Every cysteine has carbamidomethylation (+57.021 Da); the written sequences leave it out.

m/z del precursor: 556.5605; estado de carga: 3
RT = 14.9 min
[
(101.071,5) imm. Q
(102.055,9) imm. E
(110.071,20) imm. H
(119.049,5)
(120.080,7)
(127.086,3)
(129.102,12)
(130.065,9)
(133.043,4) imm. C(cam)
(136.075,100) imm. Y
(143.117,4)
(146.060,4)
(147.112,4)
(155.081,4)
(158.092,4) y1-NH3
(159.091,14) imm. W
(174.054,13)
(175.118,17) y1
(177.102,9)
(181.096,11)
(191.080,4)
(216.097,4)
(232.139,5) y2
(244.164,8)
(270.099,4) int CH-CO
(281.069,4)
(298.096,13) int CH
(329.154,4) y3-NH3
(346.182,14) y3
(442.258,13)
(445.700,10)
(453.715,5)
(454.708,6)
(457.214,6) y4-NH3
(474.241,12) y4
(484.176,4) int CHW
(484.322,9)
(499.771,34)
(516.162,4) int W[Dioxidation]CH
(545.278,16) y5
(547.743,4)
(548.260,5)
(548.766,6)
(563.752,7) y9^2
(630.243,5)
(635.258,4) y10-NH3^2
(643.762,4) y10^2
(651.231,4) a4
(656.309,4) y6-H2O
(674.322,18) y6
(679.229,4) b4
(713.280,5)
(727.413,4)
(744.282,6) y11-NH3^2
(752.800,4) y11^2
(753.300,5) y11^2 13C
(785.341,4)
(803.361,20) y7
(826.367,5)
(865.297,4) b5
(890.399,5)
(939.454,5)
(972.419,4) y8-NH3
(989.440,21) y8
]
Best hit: YW[Dioxidation]CHWEEAQNGR
ID confidence: probable, 90%
Theoretical neutral mass: 1666.6583 Da
Error: +0.8 ppm
Bond coverage: 11 of 11
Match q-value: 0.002
Stretches of unproven order: none

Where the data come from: Digestion: trypsin. The instrument used was Orbitrap Exploris 480.